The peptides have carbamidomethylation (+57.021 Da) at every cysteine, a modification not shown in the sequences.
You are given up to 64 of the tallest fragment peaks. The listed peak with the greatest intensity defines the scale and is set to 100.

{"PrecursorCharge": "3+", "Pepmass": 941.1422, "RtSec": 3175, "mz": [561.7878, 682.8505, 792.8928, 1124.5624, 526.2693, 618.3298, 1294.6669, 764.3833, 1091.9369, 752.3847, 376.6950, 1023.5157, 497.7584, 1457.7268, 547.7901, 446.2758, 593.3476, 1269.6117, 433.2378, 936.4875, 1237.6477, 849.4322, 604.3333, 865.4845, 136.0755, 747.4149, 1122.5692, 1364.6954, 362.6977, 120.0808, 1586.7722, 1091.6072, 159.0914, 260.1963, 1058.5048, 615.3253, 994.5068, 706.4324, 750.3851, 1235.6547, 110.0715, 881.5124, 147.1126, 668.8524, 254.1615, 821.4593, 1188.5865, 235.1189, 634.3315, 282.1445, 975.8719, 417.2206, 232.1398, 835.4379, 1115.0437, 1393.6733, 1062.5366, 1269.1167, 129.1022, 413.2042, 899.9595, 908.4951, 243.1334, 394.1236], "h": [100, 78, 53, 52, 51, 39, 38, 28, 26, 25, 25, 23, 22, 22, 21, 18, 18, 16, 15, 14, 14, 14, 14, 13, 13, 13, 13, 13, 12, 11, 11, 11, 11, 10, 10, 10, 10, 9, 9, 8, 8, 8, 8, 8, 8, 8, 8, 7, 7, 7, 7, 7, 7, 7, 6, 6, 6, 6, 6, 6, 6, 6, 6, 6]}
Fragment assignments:
110.0715: imm(H)
120.0808: imm(F)
129.1022: y(1)-H2O
136.0755: imm(Y)
147.1126: y(1)
159.0914: imm(W)
243.1334: internal-IE
254.1615: b(2)
260.1963: y(2)
376.6950: b(6)++
417.2206: b(3)
433.2378: b(7)++
446.2758: y(3)
497.7584: b(8)++
526.2693: b(9)++
561.7878: b(10)++
593.3476: y(4)
615.3253: b(5)
618.3298: b(11)++
682.8505: b(12)++
706.4324: y(5)
752.3847: b(6)
764.3833: b(13)++
792.8928: b(14)++
821.4593: y(6)
849.4322: b(15)++
899.9595: b(16)++
936.4875: y(7)
994.5068: b(8)
1023.5157: y(8)
1058.5048: b(19)++
1115.0437: b(20)++
1122.5692: b(10)
1124.5624: y(9)
1188.5865: b(21)++
1235.6547: b(11)
1237.6477: y(10)
1294.6669: y(11)
1364.6954: b(12)
1457.7268: y(12)
1586.7722: y(13)
Top hit: PRYPTHIEGALEYGITSDDIFWLK, probability 0.99
PTMs: none
Monoisotopic mass: 2820.4123 Da
Cleavages seen: 21 of 23
Protein match: Thioredoxin reductase 2, mitochondrial (TXNRD2, Q9NNW7)
Location: 192-215
Precursor neutral mass: 2820.405 Da
Residues whose order the peaks leave open: P1-R2, P4-T5

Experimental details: The sample is from Homo sapiens. enzyme=trypsin. How were the ions fragmented? By HCD.